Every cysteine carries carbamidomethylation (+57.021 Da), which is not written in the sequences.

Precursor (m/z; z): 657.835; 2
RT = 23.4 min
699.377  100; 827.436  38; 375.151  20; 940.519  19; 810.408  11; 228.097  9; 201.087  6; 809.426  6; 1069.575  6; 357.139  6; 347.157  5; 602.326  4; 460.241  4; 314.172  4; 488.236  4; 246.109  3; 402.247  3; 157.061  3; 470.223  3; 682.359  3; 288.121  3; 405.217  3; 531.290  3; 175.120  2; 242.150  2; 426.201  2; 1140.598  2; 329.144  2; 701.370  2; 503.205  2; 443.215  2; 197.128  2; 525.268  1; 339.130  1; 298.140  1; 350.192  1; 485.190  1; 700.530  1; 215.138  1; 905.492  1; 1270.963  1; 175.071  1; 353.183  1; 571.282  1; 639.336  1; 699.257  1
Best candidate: SSAEIQPAEQVR
Confidence: 0.99
Molecular formula: C54H91N17O21; Intensity explained: 93%; Cleavages seen: 9 of 11; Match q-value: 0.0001; From protein: Erythrocyte membrane protein band 4.1-like 2 (Epb41l2, A0A0G2K162); Position in protein: 153-164; Species: Rattus norvegicus; Precursor neutral mass: 1313.655 Da
Peak identities:
m/z 157.061: b2-H2O
m/z 175.071: b2
m/z 175.120: y1
m/z 201.087: internal AE
m/z 228.097: b3-H2O
m/z 242.150: internal IQ
m/z 246.109: b3
m/z 288.121: internal SAE
m/z 298.140: internal PAE
m/z 314.172: internal AEI
m/z 329.144: internal AEQ
m/z 347.157: a4
m/z 350.192: y6++
m/z 357.139: b4-H2O
m/z 375.151: b4
m/z 402.247: y3
m/z 405.217: y7-H2O++
m/z 426.201: internal QPAE
m/z 460.241: a5
m/z 470.223: b5-H2O
m/z 488.236: b5
m/z 525.268: internal PAEQV
m/z 531.290: y4
m/z 602.326: y5
m/z 682.359: y6-NH3
m/z 699.377: y6
m/z 809.426: y7-H2O
m/z 810.408: y7-NH3
m/z 827.436: y7
m/z 940.519: y8
m/z 1069.575: y9
m/z 1140.598: y10

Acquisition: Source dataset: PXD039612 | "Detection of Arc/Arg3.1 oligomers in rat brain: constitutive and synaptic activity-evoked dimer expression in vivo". Sampled organism(s): Rattus norvegicus. Proteins were proteolysed with trypsin. Mass spectrometer Orbitrap Exploris 480, fragmentation HCD.